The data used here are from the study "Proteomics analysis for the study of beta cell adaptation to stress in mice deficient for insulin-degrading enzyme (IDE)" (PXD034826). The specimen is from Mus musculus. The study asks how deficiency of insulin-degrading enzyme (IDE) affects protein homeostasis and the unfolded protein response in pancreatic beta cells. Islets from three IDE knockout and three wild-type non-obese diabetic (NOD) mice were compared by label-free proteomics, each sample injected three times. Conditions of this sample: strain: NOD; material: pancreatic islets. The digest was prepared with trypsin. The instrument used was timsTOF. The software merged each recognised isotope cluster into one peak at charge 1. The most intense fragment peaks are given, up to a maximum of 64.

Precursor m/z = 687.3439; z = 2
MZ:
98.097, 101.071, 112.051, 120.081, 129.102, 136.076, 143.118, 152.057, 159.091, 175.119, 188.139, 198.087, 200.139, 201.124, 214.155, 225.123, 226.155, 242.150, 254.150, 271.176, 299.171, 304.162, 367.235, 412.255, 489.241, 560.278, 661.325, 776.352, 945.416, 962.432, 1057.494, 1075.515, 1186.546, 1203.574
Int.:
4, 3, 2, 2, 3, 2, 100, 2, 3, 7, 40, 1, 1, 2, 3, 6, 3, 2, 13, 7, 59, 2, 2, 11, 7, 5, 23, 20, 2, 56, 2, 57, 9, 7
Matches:
1. [+57.0215]-LQIWDTAGQER (low)
2. [+57.0215]-IQIWDTAGQER (very low)
Labelled peaks for the leading candidate:
* 101.071 = imm Q
* 143.118 = a1
* 159.091 = imm W
* 175.119 = y1
* 214.155 = int(QI-CO)
* 242.150 = int(QI)
* 271.176 = a2
* 299.171 = b2
* 304.162 = y2
* 412.255 = b3
* 489.241 = y4
* 560.278 = y5
* 661.325 = y6
* 776.352 = y7
* 962.432 = y8
* 1075.515 = y9
* 1186.546 = y10-NH3
* 1203.574 = y10